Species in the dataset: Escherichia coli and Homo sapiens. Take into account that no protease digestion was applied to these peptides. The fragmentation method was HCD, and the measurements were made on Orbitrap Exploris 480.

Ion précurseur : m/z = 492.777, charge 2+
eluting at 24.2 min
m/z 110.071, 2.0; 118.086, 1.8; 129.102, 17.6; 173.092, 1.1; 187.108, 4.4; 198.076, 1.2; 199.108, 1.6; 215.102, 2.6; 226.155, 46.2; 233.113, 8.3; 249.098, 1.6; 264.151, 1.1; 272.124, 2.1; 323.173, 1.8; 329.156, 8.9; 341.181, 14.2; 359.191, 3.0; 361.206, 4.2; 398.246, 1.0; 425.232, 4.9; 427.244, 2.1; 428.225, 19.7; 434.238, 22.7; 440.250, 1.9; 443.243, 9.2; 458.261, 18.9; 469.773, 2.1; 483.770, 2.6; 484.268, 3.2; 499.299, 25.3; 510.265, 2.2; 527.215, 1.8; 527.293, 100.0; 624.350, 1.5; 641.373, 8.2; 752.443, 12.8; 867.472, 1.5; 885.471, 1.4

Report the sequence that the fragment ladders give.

The neutral mass is 983.539 Da for the 2+ precursor at m/z 492.777.

y series read C-terminus first; origin at water plus a proton (19.018):
y1 118.086: +99.068 = V
y2 233.113: +115.027 = D
y3 361.206: +128.093 = K
y4 458.261: +97.055 = P
From: last y ion; to: whole peptide (MH+); difference: 526.29 = an open gap

Start at 1.007 (a proton) and follow the b series from the N-terminus:
b ion 329.156: +328.149 = an open gap
b ion 428.225: +99.069 = V
b ion 527.293: +99.068 = V
b ion 624.350: +97.057 = P
b ion 752.443: +128.093 = K
b ion 867.472: +115.029 = D
(MH+ - H2O) less the final b ion: 99.06 = V

Sequence with mass gaps: [328.149 Da]VVPKDV.

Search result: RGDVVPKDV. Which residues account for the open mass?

The gap of 328.149 is RGD, calculated 328.150.
Total: 983.540 Da calculated, 983.539 Da from the precursor.

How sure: confident
Explained peaks: 118.086 y1; 215.102 y2-H2O; 226.155 int(PK); 233.113 y2; 264.151 b5++; 272.124 int(GDV); 329.156 b3; 341.181 int(PKD); 361.206 y3; 425.232 b8-H2O++; 428.225 b4; 434.238 b8++; 440.250 y4-H2O; 458.261 y4; 483.770 precursor-H2O++; 484.268 precursor-NH3++; 499.299 a5; 510.265 b5-NH3; 527.293 b5; 624.350 b6; 752.443 b7; 867.472 b8